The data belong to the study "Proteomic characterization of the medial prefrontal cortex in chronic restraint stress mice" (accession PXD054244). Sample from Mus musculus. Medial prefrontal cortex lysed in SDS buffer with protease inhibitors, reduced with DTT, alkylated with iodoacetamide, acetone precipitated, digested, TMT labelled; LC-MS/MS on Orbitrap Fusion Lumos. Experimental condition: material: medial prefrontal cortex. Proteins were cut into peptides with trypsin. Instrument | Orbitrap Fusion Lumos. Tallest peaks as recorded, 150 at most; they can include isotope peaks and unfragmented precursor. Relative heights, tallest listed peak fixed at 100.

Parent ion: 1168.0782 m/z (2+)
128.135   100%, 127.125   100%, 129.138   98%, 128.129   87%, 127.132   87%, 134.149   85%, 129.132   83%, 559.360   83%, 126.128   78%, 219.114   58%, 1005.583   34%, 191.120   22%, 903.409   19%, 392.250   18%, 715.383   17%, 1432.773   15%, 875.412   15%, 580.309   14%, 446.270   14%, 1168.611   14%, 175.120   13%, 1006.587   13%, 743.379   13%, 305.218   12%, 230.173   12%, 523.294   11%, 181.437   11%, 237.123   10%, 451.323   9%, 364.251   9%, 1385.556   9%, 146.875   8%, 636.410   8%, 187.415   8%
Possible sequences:
1. [TMTpro]-SMGYC[Carbamidomethyl]PQSDAIFDLLTGR	99%
Theoretical neutral mass: 2334.1309 Da
Intensity explained: 86%
Backbone bonds with an ion: 9 of 17
Protein: ATP-binding cassette sub-family A member 7 (Abca7, Q91V24)
Organism: Mus musculus
Measured neutral mass: 2334.142 Da
Labelled peaks: 128.14 tag reporter, 127.13 tag reporter, 129.14 tag reporter, 128.13 tag reporter, 127.13 tag reporter, 134.15 tag reporter, 129.13 tag reporter, 559.36 y5, 126.13 tag reporter, 1005.58 y9, 903.41 b5, 392.25 b1, 715.38 a4, 1432.77 y13, 875.41 a5, 580.31 b3, 446.27 y4, 175.12 y1, 1006.59 y9 M+1, 743.38 b4, 305.22 whole tag, 523.29 b2, 364.25 a1